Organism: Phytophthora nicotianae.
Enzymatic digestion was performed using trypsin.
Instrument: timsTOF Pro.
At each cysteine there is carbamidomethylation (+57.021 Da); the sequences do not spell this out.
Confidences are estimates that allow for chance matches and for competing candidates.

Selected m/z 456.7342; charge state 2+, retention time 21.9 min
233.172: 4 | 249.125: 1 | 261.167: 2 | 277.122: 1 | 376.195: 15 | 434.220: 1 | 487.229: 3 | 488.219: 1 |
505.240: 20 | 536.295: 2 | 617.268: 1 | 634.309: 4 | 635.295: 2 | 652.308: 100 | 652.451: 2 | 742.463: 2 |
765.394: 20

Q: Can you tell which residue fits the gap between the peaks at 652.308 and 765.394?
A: They sit 113.086 apart, and that matches leucine or isoleucine (L/I) (residue mass 113.084).

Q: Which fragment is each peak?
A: {"376.20": "y4", "487.23": "y5-18", "488.22": "y5-17", "505.24": "y5", "652.31": "y6", "765.39": "y7"}

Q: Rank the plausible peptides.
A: FLFEGGSR, 99%